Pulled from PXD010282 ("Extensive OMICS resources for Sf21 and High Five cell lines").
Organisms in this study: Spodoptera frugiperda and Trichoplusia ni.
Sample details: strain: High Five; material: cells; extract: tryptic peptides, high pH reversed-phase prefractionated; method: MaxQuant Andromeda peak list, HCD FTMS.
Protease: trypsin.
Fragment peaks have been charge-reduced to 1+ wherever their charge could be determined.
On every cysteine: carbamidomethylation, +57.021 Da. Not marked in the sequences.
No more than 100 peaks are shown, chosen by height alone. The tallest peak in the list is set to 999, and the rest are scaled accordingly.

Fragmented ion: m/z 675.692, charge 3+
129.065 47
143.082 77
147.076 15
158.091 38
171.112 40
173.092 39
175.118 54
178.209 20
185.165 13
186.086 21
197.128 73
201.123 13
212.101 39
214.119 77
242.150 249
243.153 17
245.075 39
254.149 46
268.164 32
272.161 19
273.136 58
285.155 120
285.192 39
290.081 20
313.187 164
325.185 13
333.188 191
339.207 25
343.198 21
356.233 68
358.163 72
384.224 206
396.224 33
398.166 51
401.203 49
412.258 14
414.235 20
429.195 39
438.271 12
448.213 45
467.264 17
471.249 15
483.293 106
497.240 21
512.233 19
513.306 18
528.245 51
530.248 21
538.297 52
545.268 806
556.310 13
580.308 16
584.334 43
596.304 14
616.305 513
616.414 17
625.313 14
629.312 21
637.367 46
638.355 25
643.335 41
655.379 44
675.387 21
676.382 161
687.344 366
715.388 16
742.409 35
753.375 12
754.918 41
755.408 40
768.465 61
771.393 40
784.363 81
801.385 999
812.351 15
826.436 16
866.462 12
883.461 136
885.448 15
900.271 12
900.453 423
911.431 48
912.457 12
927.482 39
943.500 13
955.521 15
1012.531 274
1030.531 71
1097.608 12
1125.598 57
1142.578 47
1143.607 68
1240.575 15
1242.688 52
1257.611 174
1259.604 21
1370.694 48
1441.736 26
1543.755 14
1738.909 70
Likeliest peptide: AAVAAVTALDELVNAAPDSAR, 0.99
Mods: none
Chemical formula: C86H145N25O31
Monoisotopic mass: 2024.0538 Da
Explained intensity: 77%
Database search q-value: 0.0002
From protein: HEAT repeat-containing protein 5B (LOC113499540, A0A7E5W5E2)
Species: Trichoplusia ni
Observed mass: 2024.054 Da
Order not fixed by the main ion series: S19-A20
Annotation: [(175.118, "y1"), (333.188, "y3"), (448.213, "y4"), (545.268, "y5"), (273.136, "y5^2+"), (616.305, "y6"), (687.344, "y7"), (801.385, "y8"), (900.453, "y9"), (1142.578, "y11"), (1257.611, "y12"), (629.312, "y12^2+"), (1370.694, "y13"), (1441.736, "y14"), (143.082, "b2"), (242.150, "b3"), (313.187, "b4"), (384.224, "b5"), (483.293, "b6"), (655.379, "b8"), (768.465, "b9"), (1012.531, "b11"), (158.091, "y1-NH3"), (528.245, "y5-NH3"), (784.363, "y8-NH3"), (1240.575, "y12-NH3"), (883.461, "y18-H2O^2+"), (637.367, "b8-H2O"), (285.192, "a4"), (171.112, "internal-AV"), (173.092, "internal-TA"), (186.086, "internal-NA"), (201.123, "internal-VT"), (214.119, "internal-VN"), (245.075, "internal-DE"), (254.149, "internal-AVT-H2O"), (272.161, "internal-AVT"), (285.155, "internal-VNA"), (343.198, "internal-AAVT"), (358.163, "internal-LDE"), (401.203, "internal-TALD"), (429.195, "internal-ALDE"), (471.249, "internal-LDEL"), (243.153, "b3 isotope")]